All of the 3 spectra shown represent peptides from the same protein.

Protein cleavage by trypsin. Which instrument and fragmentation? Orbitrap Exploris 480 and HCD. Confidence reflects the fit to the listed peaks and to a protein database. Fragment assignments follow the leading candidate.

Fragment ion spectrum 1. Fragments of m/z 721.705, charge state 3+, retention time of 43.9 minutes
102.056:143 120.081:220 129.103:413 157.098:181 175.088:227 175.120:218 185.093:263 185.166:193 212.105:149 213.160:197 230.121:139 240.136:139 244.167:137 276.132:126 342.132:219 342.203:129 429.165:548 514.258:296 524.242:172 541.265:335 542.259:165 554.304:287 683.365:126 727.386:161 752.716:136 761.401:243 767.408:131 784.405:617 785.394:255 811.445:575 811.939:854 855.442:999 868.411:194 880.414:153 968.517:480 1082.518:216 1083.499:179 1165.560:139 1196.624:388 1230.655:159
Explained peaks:
imm E: 102.056
a2: 157.098
y1: 175.120
b2: 185.093
y3-H2O^2: 212.105
int PAA: 240.136
int PED: 342.132
int DLL: 342.203
b4: 429.165
a5: 514.258
b5-H2O: 524.242
int PAASVD: 541.265
b5: 542.259
y4: 554.304
y12-NH3^2: 683.365
y13^2: 727.386
y6: 784.405
y15^2: 811.445
y7: 855.442
b9: 868.411
y8: 968.517
b11: 1082.518
y10: 1196.624
Possible sequences:
- SPEDLPAASVDLLATELEHR - firm, 99%

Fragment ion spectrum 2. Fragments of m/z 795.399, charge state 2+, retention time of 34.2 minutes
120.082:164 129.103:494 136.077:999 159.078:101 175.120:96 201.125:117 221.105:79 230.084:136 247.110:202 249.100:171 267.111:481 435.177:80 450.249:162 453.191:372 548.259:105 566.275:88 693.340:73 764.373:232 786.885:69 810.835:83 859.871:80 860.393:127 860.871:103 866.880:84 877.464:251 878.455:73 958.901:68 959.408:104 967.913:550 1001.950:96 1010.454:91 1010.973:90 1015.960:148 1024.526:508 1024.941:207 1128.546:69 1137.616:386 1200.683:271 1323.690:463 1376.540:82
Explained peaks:
imm F: 120.082
y1: 175.120
b2-H2O: 249.100
b2: 267.111
b3-H2O: 435.177
y4: 450.249
b3: 453.191
b4-H2O: 548.259
b4: 566.275
y6: 693.340
y7: 764.373
p-NH3^2: 786.885
y8: 877.464
y9: 1024.526
y10: 1137.616
y11: 1323.690
Possible sequences:
- EHWLFLAQDGAFR - firm, 99%

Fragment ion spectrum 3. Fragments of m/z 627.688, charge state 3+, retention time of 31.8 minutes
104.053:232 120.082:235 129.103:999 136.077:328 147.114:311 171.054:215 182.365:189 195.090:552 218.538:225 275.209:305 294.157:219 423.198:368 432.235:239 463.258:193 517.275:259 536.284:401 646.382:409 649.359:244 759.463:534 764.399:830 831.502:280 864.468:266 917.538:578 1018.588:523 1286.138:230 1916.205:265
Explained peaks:
y1-H2O: 129.103
y1: 147.114
b2: 195.090
y2: 275.209
b3: 294.157
b4: 423.198
b8^2: 432.235
b10-H2O^2: 517.275
b5: 536.284
y5: 646.382
b6: 649.359
y6: 759.463
b7: 764.399
y8: 917.538
y9: 1018.588
Possible sequences:
- GHVEIIDVTSALLEEKK - firm, 99%

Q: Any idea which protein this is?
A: AlgX/AlgJ SGNH hydrolase-like domain-containing protein (C3Y92_10845, A0A4V0YQW2, Solidesulfovibrio carbinolicus).

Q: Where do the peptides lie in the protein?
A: EHWLFLAQDGAFR (107-119), SPEDLPAASVDLLATELEHR (127-146), GHVEIIDVTSALLEEKK (197-213).

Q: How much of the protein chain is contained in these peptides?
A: 12% of the protein: 50 of 402 residues.